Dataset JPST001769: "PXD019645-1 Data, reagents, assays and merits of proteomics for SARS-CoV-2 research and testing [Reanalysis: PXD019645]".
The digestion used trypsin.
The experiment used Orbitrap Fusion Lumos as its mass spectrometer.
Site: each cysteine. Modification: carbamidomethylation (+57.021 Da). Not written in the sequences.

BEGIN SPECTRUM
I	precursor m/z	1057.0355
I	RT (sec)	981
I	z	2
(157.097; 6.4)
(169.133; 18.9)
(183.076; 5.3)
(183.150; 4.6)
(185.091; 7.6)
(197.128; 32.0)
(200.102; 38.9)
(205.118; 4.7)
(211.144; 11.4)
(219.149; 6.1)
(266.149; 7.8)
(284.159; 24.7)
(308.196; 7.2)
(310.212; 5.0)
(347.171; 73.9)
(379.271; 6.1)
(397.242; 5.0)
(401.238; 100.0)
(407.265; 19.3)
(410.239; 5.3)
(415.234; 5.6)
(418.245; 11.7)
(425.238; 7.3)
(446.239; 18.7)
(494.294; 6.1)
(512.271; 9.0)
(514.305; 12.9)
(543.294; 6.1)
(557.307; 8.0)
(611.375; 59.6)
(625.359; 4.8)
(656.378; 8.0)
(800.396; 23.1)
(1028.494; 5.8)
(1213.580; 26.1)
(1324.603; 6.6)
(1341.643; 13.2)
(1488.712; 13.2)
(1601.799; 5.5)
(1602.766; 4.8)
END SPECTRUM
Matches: {"SPVLDLFQGQLDYAEYVR": "high, 99%"}
Molecular formula: C97H145N23O30
Mass error: +1.7 ppm
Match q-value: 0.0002
Observed mass: 2112.056 Da
Residues the ladder does not order: S1-P2, G9-Q10, L11-D12, Y13-R18
What each peak is: 157.10: a2, 185.09: b2, 266.15: b3-18, 284.16: b3, 310.21: internal PVL, 397.24: b4, 425.24: internal PVLD, 446.24: internal LFQG, 512.27: b5, 625.36: b6, 800.40: y6, 1028.49: y8, 1213.58: y10, 1324.60: y11-17, 1341.64: y11, 1488.71: y12, 1601.80: y13